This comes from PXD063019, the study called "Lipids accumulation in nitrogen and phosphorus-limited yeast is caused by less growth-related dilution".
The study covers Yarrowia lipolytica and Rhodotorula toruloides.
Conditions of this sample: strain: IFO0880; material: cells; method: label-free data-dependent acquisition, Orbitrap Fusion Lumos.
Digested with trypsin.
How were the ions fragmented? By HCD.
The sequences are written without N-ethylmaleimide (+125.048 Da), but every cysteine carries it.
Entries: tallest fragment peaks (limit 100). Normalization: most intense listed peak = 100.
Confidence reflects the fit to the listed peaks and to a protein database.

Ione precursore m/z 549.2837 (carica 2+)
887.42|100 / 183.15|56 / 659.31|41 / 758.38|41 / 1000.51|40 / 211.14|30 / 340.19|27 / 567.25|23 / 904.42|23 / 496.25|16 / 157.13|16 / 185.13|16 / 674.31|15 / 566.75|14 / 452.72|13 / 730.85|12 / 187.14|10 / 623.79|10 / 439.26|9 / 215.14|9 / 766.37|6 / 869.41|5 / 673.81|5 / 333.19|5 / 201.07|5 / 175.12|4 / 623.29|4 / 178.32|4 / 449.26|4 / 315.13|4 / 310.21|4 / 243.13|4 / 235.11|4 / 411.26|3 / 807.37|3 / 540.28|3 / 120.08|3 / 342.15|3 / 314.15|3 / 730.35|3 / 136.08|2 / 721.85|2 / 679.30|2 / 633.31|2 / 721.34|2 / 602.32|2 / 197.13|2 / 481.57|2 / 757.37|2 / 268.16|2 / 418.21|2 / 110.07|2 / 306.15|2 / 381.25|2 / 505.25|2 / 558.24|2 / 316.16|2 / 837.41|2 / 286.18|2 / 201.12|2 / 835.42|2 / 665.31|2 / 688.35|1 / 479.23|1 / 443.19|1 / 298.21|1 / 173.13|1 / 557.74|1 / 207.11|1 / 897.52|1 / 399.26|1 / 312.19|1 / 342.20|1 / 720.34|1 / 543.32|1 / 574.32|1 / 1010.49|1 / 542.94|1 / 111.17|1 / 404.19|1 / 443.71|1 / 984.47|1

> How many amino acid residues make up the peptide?
Residue count: 9.

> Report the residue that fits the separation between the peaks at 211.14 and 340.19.
With a residue mass of 129.04, glutamate (E) matches the gap of 129.05.

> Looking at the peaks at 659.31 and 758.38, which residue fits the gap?
It works out to 99.07, which fits valine (V) (residue mass 99.07).

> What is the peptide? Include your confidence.
PLEVYYSAR
Est. probability: 99%

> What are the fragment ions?
887.42 y7, 183.15 a2, 659.31 y5, 758.38 y6, 1000.51 y8, 211.14 b2, 340.19 b3, 496.25 y4, 439.26 b4, 215.14 internal LE-CO, 869.41 y7-H2O, 333.19 y3, 175.12 y1, 243.13 internal LE, 411.26 a4, 540.28 p-H2O++, 136.08 imm. Y, 602.32 b5, 316.16 y3-NH3, 479.23 y4-NH3, 312.19 a3, 342.20 internal LEV, 574.32 a5

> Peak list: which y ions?
y1, y3, y4, y5, y6, y7 and y8.

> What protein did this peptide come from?
Chalcone-flavanone isomerase (Rt10032_c01g0331, A0A511KA37, Rhodotorula toruloides), residues 246 to 254; it is shared, with other genes numbering 2.

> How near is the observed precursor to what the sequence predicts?
The calculated m/z is 549.2849, so the error is -2.2 ppm.

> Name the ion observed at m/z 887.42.
The ion at m/z 887.42 is y7, corresponding to the last 7 residues (EVYYSAR), charge 1+.